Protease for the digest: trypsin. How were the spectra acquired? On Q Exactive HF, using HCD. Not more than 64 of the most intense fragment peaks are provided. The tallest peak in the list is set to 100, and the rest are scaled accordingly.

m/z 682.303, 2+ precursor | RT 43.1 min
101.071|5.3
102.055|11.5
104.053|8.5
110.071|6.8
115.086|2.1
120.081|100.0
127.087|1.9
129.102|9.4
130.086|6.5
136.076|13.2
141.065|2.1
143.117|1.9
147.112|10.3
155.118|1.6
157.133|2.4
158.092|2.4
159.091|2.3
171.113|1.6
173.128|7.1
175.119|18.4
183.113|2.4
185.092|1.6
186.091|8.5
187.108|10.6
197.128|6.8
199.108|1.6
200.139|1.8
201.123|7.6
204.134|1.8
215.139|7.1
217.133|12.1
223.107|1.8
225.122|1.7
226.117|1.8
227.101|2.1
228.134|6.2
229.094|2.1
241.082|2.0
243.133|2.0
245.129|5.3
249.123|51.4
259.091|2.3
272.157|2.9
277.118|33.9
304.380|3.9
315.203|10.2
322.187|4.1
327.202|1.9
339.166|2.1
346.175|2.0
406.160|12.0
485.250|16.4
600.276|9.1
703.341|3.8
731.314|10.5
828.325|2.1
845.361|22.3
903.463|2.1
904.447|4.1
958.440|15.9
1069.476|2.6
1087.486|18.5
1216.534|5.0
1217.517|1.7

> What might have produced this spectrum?
FEELNMDYFR (0.99)

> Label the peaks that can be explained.
mz,ion
102.055,E immonium
104.053,M immonium
120.081,F immonium
136.076,Y immonium
158.092,y1-NH3
175.119,y1
200.139,internal LN-CO
215.139,internal EL-CO
225.122,internal EL-H2O
228.134,internal LN
241.082,internal EE-H2O
243.133,internal EL
249.123,a2
259.091,internal EE
277.118,b2
322.187,y2
406.160,b3
485.250,y3
600.276,y4
731.314,y5
845.361,y6
958.440,y7
1069.476,y8-H2O
1087.486,y8
1216.534,y9